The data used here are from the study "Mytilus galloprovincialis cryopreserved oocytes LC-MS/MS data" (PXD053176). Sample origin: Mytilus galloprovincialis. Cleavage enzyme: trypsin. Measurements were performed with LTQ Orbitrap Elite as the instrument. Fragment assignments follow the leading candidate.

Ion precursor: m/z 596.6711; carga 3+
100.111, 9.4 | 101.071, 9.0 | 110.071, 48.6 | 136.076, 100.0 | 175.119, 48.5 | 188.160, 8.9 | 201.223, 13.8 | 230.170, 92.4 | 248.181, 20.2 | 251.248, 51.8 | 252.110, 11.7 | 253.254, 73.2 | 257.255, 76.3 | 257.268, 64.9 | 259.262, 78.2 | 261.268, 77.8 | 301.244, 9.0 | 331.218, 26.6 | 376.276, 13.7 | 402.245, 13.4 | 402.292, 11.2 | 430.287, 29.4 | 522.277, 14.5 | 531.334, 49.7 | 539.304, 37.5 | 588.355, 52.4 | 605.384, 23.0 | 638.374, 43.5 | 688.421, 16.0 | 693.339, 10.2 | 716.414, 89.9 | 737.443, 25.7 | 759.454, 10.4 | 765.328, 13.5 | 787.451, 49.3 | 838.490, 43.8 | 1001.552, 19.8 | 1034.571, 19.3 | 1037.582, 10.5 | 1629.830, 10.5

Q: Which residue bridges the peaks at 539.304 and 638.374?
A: Measured gap 99.070 versus residue mass 99.068: a match to valine (V).

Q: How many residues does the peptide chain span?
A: The peptide has 14 residues.

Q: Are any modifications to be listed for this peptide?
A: Yes. What should be reported: a TMT 6/10/11-plex tag on the N-terminus.

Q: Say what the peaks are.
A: 136.076 -> imm Y; 230.170 -> whole tag; 716.414 -> b(5); 588.355 -> b(4); 531.334 -> b(3); 787.451 -> b(6); 110.071 -> imm H; 175.119 -> y(1); 838.490 -> y(7); 638.374 -> y(5); 539.304 -> y(4); 430.287 -> b(2); 331.218 -> b(1); 737.443 -> y(6); 1001.552 -> y(8); 688.421 -> a(5); 522.277 -> y(4)-NH3; 402.245 -> y(3); 252.110 -> int(HN); 402.292 -> a(2); 759.454 -> a(6); 101.071 -> imm Q

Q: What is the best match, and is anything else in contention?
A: [TMT6plex]-TVTGQAYTVVHNLR
ID confidence: 99%